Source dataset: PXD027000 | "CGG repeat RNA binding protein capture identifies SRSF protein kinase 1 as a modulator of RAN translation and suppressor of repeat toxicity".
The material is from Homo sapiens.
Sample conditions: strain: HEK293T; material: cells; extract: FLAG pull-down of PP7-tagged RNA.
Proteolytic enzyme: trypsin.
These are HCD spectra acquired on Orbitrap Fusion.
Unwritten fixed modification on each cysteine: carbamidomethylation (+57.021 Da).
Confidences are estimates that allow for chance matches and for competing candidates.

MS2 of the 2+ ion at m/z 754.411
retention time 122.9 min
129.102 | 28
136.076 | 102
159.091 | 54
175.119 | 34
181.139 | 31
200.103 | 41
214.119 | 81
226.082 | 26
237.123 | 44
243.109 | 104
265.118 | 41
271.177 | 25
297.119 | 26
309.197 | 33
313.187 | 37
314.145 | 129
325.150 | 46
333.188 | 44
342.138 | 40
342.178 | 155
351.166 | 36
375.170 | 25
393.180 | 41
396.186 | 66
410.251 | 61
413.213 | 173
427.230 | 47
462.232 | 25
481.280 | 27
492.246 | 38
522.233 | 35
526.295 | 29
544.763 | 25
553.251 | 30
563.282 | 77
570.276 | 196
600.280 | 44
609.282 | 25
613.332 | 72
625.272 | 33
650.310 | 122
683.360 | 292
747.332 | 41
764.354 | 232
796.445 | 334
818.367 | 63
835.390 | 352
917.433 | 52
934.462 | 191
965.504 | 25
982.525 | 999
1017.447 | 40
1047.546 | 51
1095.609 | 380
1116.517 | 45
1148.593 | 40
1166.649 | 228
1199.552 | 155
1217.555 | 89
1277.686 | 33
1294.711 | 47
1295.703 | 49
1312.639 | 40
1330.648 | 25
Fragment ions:
y1+	181.139
y3+	309.197
y5+	570.276
y6+	683.360
y7+	796.445
y8+	982.525
y9+	1095.609
y10+	1166.649
y11+	1294.711
b2+	214.119
b3+	342.178
b4+	413.213
b5+	526.295
y5-NH3+	553.251
y8-NH3+	965.504
y11-NH3+	1277.686
b3-NH3+	325.150
b4-NH3+	396.186
int. QA	200.103
int. NQ	243.109
int. QAI	313.187
int. NQA	314.145
int. LCT	375.170
int. NQAI	427.230
immonium W	159.091
y11+ M+1	1295.703
First choice: VNQAIWLLCTGAR(+6.02) [confident, 99%]
Modifications: a heavy SILAC label on R13; Elemental formula: C60[13C]6H108N20O18S; Calculated monoisotopic mass: 1506.8072 Da; Explained intensity: 60%; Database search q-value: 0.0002; Protein: Small ribosomal subunit protein uS7 (RPS5, P46782); Location: 147-159; Organism: Homo sapiens; Measured neutral mass: 1506.807 Da; Residues the ladder does not order: V1-N2, C9-T10, G11-A12